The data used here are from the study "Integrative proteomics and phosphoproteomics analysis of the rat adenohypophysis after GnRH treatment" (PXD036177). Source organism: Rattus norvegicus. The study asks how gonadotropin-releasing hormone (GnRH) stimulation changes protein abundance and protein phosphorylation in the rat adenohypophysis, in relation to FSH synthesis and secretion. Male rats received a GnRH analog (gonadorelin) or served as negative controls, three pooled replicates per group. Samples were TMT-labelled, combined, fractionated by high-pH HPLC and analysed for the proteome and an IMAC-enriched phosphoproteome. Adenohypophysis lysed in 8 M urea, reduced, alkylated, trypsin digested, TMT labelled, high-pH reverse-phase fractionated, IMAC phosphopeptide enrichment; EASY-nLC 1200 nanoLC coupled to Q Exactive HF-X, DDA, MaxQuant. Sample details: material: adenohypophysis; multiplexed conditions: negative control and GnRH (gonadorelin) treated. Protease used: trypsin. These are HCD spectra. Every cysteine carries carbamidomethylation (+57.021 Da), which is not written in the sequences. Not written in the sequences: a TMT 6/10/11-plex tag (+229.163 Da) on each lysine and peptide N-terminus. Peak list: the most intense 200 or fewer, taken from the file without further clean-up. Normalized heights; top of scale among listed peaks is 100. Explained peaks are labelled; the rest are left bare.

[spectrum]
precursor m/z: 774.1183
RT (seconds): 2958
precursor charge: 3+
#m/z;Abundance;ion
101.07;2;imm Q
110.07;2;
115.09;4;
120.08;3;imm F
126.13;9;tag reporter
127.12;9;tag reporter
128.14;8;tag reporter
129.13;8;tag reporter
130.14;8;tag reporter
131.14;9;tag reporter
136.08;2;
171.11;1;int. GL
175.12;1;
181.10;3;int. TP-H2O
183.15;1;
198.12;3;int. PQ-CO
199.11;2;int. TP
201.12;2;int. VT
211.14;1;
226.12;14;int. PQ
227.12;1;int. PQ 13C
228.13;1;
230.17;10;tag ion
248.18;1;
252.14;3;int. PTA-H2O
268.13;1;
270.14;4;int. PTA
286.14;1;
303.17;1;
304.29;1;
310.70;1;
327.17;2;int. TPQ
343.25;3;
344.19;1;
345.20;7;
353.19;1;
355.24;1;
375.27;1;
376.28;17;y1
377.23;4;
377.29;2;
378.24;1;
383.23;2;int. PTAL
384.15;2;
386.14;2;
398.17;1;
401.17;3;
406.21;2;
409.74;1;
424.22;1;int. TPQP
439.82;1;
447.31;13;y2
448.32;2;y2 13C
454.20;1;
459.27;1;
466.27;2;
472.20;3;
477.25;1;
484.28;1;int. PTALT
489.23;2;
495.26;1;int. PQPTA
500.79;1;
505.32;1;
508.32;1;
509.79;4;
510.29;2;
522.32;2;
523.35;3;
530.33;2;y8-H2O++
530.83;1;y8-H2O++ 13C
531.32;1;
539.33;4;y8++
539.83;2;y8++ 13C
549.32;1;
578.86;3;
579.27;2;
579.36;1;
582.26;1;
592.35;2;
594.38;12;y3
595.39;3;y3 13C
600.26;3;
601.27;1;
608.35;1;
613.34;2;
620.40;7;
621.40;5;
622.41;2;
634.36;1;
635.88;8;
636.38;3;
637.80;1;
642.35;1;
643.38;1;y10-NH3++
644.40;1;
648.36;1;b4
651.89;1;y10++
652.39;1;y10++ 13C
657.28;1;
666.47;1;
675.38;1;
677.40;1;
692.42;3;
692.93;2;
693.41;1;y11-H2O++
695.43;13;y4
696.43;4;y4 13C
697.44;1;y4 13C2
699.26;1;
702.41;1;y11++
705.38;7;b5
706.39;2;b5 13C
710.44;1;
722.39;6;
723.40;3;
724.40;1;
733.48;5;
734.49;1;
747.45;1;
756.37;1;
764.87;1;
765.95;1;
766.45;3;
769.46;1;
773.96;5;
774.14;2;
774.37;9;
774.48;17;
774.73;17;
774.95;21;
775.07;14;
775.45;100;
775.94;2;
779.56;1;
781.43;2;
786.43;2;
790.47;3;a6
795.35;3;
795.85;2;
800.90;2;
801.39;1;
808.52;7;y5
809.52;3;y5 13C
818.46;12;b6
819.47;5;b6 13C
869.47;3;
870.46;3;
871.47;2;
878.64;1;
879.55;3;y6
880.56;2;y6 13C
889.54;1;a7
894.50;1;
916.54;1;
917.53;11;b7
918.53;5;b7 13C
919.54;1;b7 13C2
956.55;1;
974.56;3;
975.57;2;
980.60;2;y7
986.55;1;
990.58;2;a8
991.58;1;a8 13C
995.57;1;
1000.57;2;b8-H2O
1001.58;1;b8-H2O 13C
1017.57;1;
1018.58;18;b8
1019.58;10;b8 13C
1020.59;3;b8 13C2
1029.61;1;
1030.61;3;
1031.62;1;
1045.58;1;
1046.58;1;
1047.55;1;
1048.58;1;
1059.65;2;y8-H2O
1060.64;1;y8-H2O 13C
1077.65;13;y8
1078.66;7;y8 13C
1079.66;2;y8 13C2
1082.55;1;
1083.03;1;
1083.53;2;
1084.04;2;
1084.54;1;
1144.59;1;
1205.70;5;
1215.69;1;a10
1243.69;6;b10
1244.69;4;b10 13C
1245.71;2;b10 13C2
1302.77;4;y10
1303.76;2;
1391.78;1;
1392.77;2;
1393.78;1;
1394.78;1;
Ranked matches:
* FPSSGLVTPQPTALTFAK, very high
Modified residues: only the fixed ones | Elemental formula: C103[13C]8H176N22[15N]2O29 | Theoretical neutral mass: 2319.3244 Da | Error: +3.7 ppm | Matched intensity: 45% | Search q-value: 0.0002 | Residues the ladder does not order: F1-S4, P9-Q10